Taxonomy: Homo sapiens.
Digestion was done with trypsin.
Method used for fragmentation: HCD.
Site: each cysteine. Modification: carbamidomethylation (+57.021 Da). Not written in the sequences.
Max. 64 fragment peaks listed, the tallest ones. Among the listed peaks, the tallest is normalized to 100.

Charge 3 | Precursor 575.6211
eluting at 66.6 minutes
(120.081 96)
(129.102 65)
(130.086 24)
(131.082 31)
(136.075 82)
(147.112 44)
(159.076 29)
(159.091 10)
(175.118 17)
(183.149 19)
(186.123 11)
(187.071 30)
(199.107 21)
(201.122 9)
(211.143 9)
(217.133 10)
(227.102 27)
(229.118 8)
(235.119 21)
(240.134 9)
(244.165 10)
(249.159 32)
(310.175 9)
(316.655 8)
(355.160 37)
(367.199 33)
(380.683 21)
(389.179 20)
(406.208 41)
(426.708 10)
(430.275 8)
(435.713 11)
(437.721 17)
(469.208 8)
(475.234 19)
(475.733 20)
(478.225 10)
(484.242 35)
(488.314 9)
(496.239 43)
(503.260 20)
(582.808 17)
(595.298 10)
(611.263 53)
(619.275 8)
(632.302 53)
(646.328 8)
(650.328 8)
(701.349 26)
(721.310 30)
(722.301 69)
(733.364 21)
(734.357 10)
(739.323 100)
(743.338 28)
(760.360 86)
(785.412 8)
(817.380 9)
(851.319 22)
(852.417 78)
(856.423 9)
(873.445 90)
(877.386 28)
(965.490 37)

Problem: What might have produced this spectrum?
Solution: {"KYNPEQLLQDEGYK": "confident"}

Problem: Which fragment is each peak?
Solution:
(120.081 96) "n/a"
(129.102 65) "y1-H2O"
(130.086 24) "y1-NH3"
(131.082 31) "n/a"
(136.075 82) "imm. Y"
(147.112 44) "y1"
(159.076 29) "int(EG-CO)"
(159.091 10) "n/a"
(175.118 17) "n/a"
(183.149 19) "n/a"
(186.123 11) "n/a"
(187.071 30) "int(EG)"
(199.107 21) "int(PE-CO)"
(201.122 9) "n/a"
(211.143 9) "n/a"
(217.133 10) "n/a"
(227.102 27) "int(PE)"
(229.118 8) "n/a"
(235.119 21) "n/a"
(240.134 9) "n/a"
(244.165 10) "n/a"
(249.159 32) "n/a"
(310.175 9) "y2"
(316.655 8) "b5(2+)"
(355.160 37) "int(PEQ)"
(367.199 33) "y3"
(380.683 21) "b6(2+)"
(389.179 20) "b3-NH3"
(406.208 41) "b3"
(426.708 10) "y7(2+)"
(430.275 8) "n/a"
(435.713 11) "n/a"
(437.721 17) "n/a"
(469.208 8) "n/a"
(475.234 19) "n/a"
(475.733 20) "n/a"
(478.225 10) "y4-H2O"
(484.242 35) "n/a"
(488.314 9) "n/a"
(496.239 43) "y4"
(503.260 20) "b4"
(582.808 17) "n/a"
(595.298 10) "n/a"
(611.263 53) "y5"
(619.275 8) "n/a"
(632.302 53) "b5"
(646.328 8) "n/a"
(650.328 8) "n/a"
(701.349 26) "n/a"
(721.310 30) "y6-H2O"
(722.301 69) "y6-NH3"
(733.364 21) "n/a"
(734.357 10) "n/a"
(739.323 100) "y6"
(743.338 28) "b6-NH3"
(760.360 86) "b6"
(785.412 8) "n/a"
(817.380 9) "n/a"
(851.319 22) "n/a"
(852.417 78) "n/a"
(856.423 9) "b7-NH3"
(873.445 90) "b7"
(877.386 28) "n/a"
(965.490 37) "y8"

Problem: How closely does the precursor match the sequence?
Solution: The mass error is -0.1 ppm, as the calculated m/z is 575.6212.

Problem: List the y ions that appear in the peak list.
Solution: y1, y2, y3, y4, y5, y6, y7 and y8.

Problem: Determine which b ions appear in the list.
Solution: b3, b4, b5, b6 and b7.